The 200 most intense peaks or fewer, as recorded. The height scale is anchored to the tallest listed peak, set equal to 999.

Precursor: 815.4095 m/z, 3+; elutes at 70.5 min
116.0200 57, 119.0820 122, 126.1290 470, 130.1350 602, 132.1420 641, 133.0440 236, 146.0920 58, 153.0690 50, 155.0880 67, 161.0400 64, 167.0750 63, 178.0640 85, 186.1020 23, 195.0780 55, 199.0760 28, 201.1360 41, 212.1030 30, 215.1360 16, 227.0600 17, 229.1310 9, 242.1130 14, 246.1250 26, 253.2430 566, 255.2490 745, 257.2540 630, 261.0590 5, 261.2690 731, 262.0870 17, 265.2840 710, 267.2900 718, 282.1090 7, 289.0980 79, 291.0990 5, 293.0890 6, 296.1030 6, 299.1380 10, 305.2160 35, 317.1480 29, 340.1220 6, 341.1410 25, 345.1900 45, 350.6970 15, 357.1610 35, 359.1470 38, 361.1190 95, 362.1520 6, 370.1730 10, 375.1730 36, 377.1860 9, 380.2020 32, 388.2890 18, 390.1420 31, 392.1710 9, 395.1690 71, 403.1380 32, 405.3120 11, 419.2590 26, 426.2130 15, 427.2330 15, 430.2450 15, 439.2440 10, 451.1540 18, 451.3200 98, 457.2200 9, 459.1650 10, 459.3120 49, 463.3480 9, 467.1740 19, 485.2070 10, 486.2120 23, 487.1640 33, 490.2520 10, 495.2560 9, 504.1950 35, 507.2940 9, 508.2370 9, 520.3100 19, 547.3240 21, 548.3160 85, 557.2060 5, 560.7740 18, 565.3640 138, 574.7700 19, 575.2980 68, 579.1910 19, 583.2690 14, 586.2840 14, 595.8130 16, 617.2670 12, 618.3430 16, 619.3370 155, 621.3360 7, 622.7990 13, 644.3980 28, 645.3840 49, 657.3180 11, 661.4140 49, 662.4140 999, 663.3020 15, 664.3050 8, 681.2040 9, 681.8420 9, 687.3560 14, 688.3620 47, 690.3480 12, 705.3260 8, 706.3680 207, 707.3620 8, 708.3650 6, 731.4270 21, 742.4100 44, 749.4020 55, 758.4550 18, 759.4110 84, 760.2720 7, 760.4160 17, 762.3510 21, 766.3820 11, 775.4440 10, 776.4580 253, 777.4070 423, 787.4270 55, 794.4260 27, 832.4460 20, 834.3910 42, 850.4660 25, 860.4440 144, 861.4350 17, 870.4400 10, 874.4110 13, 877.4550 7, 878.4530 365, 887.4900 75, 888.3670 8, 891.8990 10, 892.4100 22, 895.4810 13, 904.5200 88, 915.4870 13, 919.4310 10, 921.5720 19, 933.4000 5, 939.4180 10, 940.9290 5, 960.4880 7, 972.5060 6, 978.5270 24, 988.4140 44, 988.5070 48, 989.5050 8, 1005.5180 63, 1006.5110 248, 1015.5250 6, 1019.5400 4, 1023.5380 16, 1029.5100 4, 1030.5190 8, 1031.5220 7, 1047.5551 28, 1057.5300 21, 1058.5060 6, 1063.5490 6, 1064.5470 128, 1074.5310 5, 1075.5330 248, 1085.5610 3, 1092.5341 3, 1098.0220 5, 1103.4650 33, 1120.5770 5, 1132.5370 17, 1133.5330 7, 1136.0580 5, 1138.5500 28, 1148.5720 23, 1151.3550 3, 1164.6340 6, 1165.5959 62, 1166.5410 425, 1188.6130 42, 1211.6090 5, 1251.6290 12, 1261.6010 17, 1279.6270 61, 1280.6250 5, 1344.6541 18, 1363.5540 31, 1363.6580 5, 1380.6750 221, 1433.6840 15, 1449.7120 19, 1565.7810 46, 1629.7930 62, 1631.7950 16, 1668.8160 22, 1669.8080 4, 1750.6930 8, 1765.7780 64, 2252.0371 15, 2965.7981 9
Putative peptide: [TMTpro]-NEASATQC[Carbamidomethyl]ITC[Carbamidomethyl]QNPNK[TMTpro] - 99%
PTMs: a TMTpro tag on the N-terminus, carbamidomethylation on C8, carbamidomethylation on C11 and a TMTpro tag on K16
Molecular formula: C87[13C]14H168N26[15N]4O35S2
Calculated mass: 2443.2081 Da
Error: -0.6 ppm
Matched intensity: 45%
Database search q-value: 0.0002
Explained peaks: 126.1290 [reporter ion] | 130.1350 [reporter ion] | 132.1420 [reporter ion] | 133.0440 [Imm-C(cam)] | 305.2160 [whole tag] | 390.1420 [int. TQC[Carbamidomethyl]] | 403.1380 [int. C[Carbamidomethyl]QN] | 419.2590 [b1+] | 451.3200 [y1+] | 520.3100 [a2+] | 565.3640 [y2+] | 619.3370 [b3+] | 645.3840 [y3-NH3+] | 662.4140 [y3+] | 688.3620 [b4-H2O+] | 706.3680 [b4+] | 776.4580 [y4+] | 777.4070 [b5+] | 860.4440 [b6-H2O+] | 861.4350 [b6-NH3+] | 878.4530 [b6+] | 887.4900 [y5-NH3+] | 904.5200 [y5+] | 988.5070 [b7-H2O+] | 989.5050 [b7-H2O+ isotope] | 1006.5110 [b7+] | 1064.5470 [y6+] | 1138.5500 [a8+] | 1148.5720 [y7-NH3+] | 1165.5959 [y7+] | 1166.5410 [b8+] | 1251.6290 [a9+] | 1279.6270 [b9+] | 1280.6250 [b9+ isotope] | 1363.6580 [b10-NH3+] | 1380.6750 [b10+] | 1765.7780 [b13-NH3+]

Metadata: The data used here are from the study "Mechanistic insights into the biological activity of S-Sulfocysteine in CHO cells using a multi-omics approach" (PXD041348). The sample under study is from Cricetulus griseus. Digestion enzyme: trypsin. Instrument used: timsTOF Pro.